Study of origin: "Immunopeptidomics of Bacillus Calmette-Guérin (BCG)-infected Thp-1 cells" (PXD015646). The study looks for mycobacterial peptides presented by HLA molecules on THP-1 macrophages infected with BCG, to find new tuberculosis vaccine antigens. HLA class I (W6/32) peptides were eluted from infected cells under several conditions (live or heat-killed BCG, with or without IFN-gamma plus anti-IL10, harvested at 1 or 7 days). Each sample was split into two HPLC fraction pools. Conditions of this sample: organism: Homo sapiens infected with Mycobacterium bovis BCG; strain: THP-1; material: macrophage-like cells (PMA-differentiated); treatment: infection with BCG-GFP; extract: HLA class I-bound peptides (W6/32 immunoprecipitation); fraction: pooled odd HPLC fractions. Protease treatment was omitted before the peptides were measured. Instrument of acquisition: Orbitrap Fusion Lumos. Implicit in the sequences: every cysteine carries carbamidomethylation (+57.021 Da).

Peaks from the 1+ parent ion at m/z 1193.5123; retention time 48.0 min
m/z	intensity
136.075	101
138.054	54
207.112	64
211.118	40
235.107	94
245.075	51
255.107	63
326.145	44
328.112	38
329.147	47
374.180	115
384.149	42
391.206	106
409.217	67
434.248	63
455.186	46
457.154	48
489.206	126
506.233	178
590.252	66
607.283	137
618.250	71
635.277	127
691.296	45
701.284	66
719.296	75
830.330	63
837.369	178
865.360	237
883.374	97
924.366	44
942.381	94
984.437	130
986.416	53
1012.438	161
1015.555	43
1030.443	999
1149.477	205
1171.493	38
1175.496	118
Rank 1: YARDETEFY
Assignment confidence: 0.99
Mods: none
Chemical formula: C54H72N12O19
Calculated mass: 1192.5037 Da
Bonds covered: 7 of 8
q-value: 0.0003
Precursor neutral mass: 1192.505 Da
Residues the ladder does not order: T6-E7
Matched peaks: Y immonium (136.075); a2 (207.112); b2 (235.107); internal-DE (245.075); y2 (329.147); b3 (391.206); b4-NH3 (489.206); b4 (506.233); a5 (607.283); b5-NH3 (618.250); b5 (635.277); b6-NH3 (719.296); a7 (837.369); b7 (865.360); y7-NH3 (942.381); a8 (984.437); b8 (1012.438); y8 (1030.443); p-H2O (1175.496)